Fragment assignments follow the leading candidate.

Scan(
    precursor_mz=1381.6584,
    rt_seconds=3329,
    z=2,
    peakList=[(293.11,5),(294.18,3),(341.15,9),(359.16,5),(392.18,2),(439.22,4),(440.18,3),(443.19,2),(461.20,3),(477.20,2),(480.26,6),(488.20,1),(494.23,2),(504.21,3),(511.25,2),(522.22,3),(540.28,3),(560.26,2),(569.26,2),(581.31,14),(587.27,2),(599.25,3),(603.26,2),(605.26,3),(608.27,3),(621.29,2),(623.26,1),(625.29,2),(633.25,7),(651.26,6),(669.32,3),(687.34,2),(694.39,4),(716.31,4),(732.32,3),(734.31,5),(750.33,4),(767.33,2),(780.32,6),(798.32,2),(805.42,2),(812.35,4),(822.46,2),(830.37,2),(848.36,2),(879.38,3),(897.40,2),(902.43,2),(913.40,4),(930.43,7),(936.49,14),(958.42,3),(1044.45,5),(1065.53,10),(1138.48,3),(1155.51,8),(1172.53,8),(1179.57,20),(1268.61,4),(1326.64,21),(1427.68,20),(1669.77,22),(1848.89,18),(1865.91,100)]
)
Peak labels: 294.18 [y2 +FK]; 480.26 [y3 +W]; 581.31 [y4 +T]; 694.39 [y5 +I]; 822.46 [y6 +Q]; 936.49 [y7 +N]; 1065.53 [y8 +E]; 1179.57 [y9 +N]; 1326.64 [y10 +F]; 1427.68 [y11 +T]; 1669.77 [y13 +NQ]; 1865.91 [y15 +PV]; 359.16 [b4]; 621.29 [b6 +VY]; 750.33 [b7 +E]; 897.40 [b8 +F]; 805.42 [y6-NH3]; 1848.89 [y15-NH3]; 341.15 [b4-H2O]; 732.32 [b7-H2O]; 879.38 [b8-H2O]; 293.11 [int(YE)]; 392.18 [int(VYE)]; 440.18 [int(YEF)]; 540.28 [int(PVNQT)]
Hits:
* VDGSVYEFPVNQTFNENQITWFK [0.95]
* VDGSYVEFPVNQTFNENQITWFK [0.05]
These differ by one swap of neighbours.
Modifications: none | Matched intensity: 70% | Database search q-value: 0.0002 | Measured neutral mass: 2761.302 Da

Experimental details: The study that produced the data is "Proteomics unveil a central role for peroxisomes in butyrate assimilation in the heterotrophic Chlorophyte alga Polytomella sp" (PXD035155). Sample organism: Polytomella sp. SAG 198.80. Recorded for this sample: strain: SAG 198.80; material: cells; medium: HBP medium with butyrate (1 gC/L); time: exponential growth phase. The peptides result from digestion with trypsin. The experiment used Q Exactive HF as its mass spectrometer.